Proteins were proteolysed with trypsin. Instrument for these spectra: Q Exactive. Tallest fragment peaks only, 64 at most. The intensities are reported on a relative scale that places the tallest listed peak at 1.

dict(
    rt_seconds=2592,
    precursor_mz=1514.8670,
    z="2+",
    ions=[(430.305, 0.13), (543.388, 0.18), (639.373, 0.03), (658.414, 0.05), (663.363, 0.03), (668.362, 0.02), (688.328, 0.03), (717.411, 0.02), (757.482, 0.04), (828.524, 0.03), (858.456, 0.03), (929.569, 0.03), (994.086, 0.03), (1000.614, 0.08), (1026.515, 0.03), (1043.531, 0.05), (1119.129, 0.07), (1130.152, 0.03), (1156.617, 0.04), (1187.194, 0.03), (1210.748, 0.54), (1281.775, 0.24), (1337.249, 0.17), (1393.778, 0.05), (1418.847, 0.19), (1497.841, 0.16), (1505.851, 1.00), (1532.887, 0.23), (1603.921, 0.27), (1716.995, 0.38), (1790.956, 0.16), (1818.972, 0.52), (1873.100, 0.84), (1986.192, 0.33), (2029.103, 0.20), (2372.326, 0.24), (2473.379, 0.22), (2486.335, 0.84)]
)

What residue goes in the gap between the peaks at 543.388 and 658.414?
Between the peaks lies a gap of 115.026, matching aspartate (D), for which the residue mass is 115.027.

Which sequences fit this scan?
- EIILSTNSGQIGVLANHAPIATAVDIGILK	99%

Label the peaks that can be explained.
430.305  y4
543.388  y5
658.414  y6
757.482  y7
828.524  y8
929.569  y9
1000.614  y10
1210.748  y12
1281.775  y13
1418.847  y14
1532.887  y15
1603.921  y16
1716.995  y17
1873.100  y19
1986.192  y20
2372.326  y24
2473.379  y25
1337.249  y27++
1393.778  y28++
858.456  b8
1043.531  b10
1156.617  b11
1818.972  b18
2029.103  b20
2486.335  b25
639.373  b6-H2O
1026.515  b10-NH3
1505.851  parent-H2O++

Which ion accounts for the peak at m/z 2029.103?
For m/z 2029.103, the assignment is b20: the first 20 residues (EIILSTNSGQIGVLANHAPI), charge 1+.

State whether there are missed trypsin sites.
The peptide contains none.